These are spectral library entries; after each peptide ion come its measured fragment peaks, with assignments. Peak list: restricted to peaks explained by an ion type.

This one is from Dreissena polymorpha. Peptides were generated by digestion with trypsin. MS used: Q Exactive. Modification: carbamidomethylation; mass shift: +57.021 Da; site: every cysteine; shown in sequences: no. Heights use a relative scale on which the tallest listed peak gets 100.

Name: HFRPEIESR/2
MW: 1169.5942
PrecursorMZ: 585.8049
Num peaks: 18
84.045 10 immonium E-H2O
86.097 27 immonium L/I
110.071 59 immonium H
112.087 14 immonium R-NH3
120.080 13 immonium F
175.119 40 y1
257.140 16 a2
262.151 100 y2
285.135 25 b2
441.235 13 b3
504.276 14 y4
577.291 50 parent-NH3 2+
667.332 19 b5
730.373 38 y6
881.464 21 a7
909.463 47 b7
996.491 10 b8
1016.512 13 y8-NH3
Chance of being right: 0.99

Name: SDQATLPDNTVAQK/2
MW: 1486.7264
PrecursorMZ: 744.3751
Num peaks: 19
129.102 27 y1-H2O
147.113 11 y1
200.103 11 int QA
203.067 16 b2
244.093 10 int DQ
327.130 10 int PDN
331.124 20 b3
346.209 19 y3
402.161 13 b4
428.177 5 int PDNT
485.198 18 b5-H2O
527.244 11 int PDNTV
598.285 19 b6-H2O
660.365 14 y6
775.394 8 y7
855.422 8 y8-NH3
872.446 100 y8
985.538 14 y9
1086.583 11 y10
Chance of being right: 0.90